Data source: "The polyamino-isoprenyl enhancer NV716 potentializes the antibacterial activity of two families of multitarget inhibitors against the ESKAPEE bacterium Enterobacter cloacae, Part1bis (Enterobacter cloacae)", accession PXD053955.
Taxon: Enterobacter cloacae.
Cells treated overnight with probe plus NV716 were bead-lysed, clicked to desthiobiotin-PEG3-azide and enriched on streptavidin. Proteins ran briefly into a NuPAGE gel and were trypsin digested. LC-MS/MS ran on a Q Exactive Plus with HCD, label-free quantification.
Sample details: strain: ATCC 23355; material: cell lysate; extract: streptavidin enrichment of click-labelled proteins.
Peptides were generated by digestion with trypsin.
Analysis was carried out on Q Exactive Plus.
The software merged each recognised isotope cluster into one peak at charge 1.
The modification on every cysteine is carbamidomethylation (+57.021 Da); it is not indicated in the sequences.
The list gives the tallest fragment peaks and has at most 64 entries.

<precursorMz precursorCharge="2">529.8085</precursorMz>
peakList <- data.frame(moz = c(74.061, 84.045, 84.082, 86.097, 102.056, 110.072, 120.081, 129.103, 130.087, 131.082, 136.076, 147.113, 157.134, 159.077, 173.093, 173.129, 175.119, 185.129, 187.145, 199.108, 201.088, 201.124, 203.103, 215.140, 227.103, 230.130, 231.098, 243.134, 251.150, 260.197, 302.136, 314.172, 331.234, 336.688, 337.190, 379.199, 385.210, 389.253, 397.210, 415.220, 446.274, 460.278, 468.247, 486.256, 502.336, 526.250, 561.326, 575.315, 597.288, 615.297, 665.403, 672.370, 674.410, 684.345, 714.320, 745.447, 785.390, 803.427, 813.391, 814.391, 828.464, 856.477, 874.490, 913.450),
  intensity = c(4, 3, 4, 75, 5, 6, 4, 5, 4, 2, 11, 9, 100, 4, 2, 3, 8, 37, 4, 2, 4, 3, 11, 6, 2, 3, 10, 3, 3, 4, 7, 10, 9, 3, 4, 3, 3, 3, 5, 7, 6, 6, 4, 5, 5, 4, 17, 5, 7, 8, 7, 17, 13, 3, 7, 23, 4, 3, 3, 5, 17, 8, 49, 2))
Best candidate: AIEALTEAIK
Probability correct: 0.99
Modifications: none | Elemental formula: C47H83N11O16 | Calculated monoisotopic mass: 1057.6019 Da | Error: +0.5 ppm | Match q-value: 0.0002 | Measured neutral mass: 1057.602 Da
Peak assignments: 74.061 -> imm. T; 84.045 -> imm. E-H2O; 84.082 -> imm. K-NH3; 86.097 -> imm. L/I; 102.056 -> imm. E; 129.103 -> y(1)-H2O+; 130.087 -> y(1)-NH3+; 147.113 -> y(1)+; 157.134 -> a(2)+; 173.093 -> int. EA-CO; 185.129 -> b(2)+; 187.145 -> int. LT-CO; 201.088 -> int. EA; 203.103 -> int. TE-CO; 215.140 -> int. LT; 231.098 -> int. TE; 243.134 -> int. IE; 260.197 -> y(2)+; 302.136 -> int. TEA; 314.172 -> b(3)+; 331.234 -> y(3)+; 385.210 -> b(4)+; 415.220 -> int. EALT; 460.278 -> y(4)+; 561.326 -> y(5)+; 674.410 -> y(6)+; 745.447 -> y(7)+; 856.477 -> y(8)-H2O+; 874.490 -> y(8)+